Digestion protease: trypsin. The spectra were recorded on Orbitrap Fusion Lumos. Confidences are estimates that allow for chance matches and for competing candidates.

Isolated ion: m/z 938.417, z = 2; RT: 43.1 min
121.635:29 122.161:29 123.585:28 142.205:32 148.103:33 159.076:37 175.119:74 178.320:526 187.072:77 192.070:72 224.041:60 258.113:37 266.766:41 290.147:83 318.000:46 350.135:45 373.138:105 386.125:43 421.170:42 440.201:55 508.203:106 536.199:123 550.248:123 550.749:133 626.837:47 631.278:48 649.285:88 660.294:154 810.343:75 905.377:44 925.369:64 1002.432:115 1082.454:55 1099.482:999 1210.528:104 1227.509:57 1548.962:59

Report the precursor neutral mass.
Using (m/z − 1.00728) × 2, the mass is 1874.819 Da.

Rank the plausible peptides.
  DAEGYLQPPC(pam)APGTDDR - 99%

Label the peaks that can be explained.
1099.482 [y10] | 660.294 [y6] | 550.749 [y10++ isotope] | 550.248 [y10++] | 536.199 [b5] | 1002.432 [y9] | 508.203 [a5] | 373.138 [b4] | 1210.528 [y11-NH3] | 649.285 [b6] | 290.147 [y2] | 187.072 [b2] | 175.119 [y1] | 1082.454 [y10-NH3] | 631.278 [b6-H2O] | 350.135 [int EGY] | 905.377 [y8] | 421.170 [int AEGY] | 159.076 [a2]